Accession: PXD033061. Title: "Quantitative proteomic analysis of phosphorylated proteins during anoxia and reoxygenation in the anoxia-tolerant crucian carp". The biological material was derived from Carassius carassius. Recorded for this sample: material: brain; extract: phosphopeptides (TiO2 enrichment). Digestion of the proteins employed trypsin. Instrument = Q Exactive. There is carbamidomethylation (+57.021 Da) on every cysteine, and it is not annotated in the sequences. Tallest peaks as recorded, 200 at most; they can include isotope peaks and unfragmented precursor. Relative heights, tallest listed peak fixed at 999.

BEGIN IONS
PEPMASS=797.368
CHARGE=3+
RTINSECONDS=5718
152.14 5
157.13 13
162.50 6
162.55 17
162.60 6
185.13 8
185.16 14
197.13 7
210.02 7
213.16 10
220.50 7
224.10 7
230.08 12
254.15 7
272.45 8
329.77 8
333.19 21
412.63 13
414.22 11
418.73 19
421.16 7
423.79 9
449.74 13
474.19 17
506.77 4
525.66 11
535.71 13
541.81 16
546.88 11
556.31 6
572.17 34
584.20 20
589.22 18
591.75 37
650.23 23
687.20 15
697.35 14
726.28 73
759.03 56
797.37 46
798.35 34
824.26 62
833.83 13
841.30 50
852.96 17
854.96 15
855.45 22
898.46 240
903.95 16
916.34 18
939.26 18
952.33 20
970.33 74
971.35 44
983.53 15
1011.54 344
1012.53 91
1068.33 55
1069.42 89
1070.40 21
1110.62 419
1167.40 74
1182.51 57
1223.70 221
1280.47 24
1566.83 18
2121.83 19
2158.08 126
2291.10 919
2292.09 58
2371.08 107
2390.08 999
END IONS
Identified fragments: a2 at 157.13 | b2 at 185.13 | int(LV-CO) at 185.16 | int(LV) at 213.16 | y6²⁺ at 412.63 | y7-H3PO4²⁺ at 421.16 | b8²⁺ at 449.74 | y4-H3PO4 at 474.19 | y8-H2O²⁺ at 525.66 | y4 at 572.17 | y9²⁺ at 584.20 | y5-H3PO4 at 589.22 | y10-H3PO4²⁺ at 591.75 | y5 at 687.20 | y6-H3PO4 at 726.28 | prec³⁺ at 797.37 | y6 at 824.26 | y7-H3PO4 at 841.30 | b8 at 898.46 | b9 at 1011.54 | y8 at 1068.33 | y9-H3PO4 at 1069.42 | b10 at 1110.62 | y9 at 1167.40 | y10-H3PO4 at 1182.51 | b11 at 1223.70 | y10 at 1280.47 | b14 at 1566.83 | prec at 2390.08
Candidate sequences:
- ALLERGEELVLVEDHDRDS(+79.97)D (0.90)
Mods: phosphorylation on S19 | Monoisotopic mass: 2389.0799 Da | Matched intensity: 61% | Bonds covered: 9 of 19 | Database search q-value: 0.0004 | Observed mass: 2389.082 Da | Order taken from the database: A1-L2, L3-E8, E13-D14, R17-D20